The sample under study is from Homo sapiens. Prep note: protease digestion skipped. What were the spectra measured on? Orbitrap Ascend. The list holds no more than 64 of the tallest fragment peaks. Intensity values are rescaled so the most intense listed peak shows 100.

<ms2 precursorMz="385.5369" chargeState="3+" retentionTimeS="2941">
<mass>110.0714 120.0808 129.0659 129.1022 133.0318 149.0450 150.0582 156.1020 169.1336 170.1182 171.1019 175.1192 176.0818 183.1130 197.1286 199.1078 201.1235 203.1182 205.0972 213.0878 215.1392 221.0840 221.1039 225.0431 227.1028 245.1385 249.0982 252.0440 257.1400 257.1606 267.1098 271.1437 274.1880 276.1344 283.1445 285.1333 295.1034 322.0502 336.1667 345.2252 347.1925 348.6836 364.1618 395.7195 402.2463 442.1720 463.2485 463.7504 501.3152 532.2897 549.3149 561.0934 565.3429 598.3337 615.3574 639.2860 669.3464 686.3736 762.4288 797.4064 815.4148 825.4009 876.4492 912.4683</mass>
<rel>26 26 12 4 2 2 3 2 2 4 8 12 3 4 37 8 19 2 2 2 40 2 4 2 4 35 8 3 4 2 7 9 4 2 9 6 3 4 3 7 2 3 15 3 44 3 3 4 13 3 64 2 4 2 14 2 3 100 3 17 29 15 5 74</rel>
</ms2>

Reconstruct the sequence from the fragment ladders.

The precursor's neutral mass is 1153.589 Da, given m/z 385.5369 and charge 3+.

Starting from water plus a proton (19.018), the y series reads from the C-terminus:
y1 175.1192: +156.1014 = R
y2 274.1880: +99.0688 = V
y3 345.2252: +71.0372 = A
y4 402.2463: +57.0211 = G
y5 549.3149: +147.0686 = F
y6 686.3736: +137.0587 = H
y7 815.4148: +129.0412 = E
y8 912.4683: +97.0535 = P
Difference between MH+ and the last y ion: 242.13 = a gap that could be E + L/I, or K + N

So far the sequence reads (242.13 Da)PEHFGAVR, with masses in place of the unread parts.

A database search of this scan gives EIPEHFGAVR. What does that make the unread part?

242.13 Da is EI, whose residues add up to 242.127.
Its calculated mass is 1153.588 Da, and the precursor gives 1153.589.

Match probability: 0.99
Ion assignments:
| m/z | ion |
|---|---|
| 686.37 | y6 |
| 912.47 | y8 |
| 549.31 | y5 |
| 402.25 | y4 |
| 215.14 | a2 |
| 815.41 | y7 |
| 120.08 | imm. F |
| 110.07 | imm. H |
| 797.41 | y7-H2O |
| 364.16 | int. PEH |
| 175.12 | y1 |
| 129.07 | int. GA |
| 249.10 | int. EH-H2O |
| 199.11 | int. PE-CO |
| 345.23 | y3 |
| 267.11 | int. EH |
| 285.13 | int. HF |
| 227.10 | int. PE |
| 257.14 | int. HF-CO |
| 274.19 | y2 |
| 532.29 | y5-NH3 |
| 669.35 | y6-NH3 |
| 276.13 | int. FGA |
| 639.29 | int. PEHFGA |
| 257.16 | y2-NH3 |
| 205.10 | int. FG |